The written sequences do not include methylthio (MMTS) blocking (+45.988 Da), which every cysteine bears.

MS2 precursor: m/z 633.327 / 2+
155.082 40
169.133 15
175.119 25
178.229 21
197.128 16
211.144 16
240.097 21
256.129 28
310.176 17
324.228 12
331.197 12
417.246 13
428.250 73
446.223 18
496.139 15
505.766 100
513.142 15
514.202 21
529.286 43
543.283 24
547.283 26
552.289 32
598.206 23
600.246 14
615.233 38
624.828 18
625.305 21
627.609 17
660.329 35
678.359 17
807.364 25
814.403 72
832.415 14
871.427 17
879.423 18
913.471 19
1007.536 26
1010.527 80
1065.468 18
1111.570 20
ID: GPTPVGGNSAPPSK 0.90
Modifications: none
Calculated monoisotopic mass: 1264.6412 Da
Matched intensity: 46%
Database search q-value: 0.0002
Species: Mus musculus
Precursor neutral mass: 1264.639 Da
Assigned peaks:
* 331.197 = y3
* 428.250 = y4
* 814.403 = y9
* 913.471 = y10
* 1010.527 = y11
* 505.766 = y11(2+)
* 1111.570 = y12
* 155.082 = b2
* 256.129 = b3
* 547.283 = y12-18(2+)
* 169.133 = internal-PV-28
* 197.128 = internal-PV

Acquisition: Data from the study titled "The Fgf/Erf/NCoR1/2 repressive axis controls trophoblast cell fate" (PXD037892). Species of origin: Mus musculus. Recorded for this sample: strain: TSGFP trophoblast stem cell line; material: trophoblast stem cells; genotype: Tbl1x-3xFlag overexpression; treatment: PD0325901; dose: 3 µM; extract: anti-FLAG co-immunoprecipitation of nuclear extract, on-bead digest; method: Orbitrap Fusion Lumos. The digestion used trypsin. Acquired with HCD fragmentation.